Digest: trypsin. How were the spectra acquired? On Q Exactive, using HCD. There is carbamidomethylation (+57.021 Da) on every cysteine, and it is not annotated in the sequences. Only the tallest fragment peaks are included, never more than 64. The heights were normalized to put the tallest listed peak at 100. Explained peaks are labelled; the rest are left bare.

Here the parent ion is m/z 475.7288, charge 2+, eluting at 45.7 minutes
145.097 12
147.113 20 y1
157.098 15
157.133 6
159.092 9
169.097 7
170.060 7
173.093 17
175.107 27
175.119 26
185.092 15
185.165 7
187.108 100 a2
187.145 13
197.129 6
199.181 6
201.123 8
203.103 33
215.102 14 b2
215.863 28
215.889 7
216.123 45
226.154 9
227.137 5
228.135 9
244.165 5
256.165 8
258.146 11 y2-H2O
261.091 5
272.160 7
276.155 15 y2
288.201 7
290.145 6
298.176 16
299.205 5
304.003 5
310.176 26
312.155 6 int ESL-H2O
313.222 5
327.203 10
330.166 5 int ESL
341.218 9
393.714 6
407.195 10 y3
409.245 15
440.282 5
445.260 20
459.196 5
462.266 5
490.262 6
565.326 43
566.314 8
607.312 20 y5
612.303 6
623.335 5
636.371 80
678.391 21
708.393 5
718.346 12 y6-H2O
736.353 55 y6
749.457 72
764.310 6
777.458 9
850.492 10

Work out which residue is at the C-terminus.
The residue is lysine (K).

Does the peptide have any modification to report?
Nope.

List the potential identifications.
DVESLMEK
Conf.: 99%
Close rivals: none

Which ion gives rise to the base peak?
You are looking at a2 at m/z 187.108, which corresponds to the first 2 residues (DV), charge 1+, minus CO.

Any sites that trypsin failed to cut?
Zero.

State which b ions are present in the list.
b2.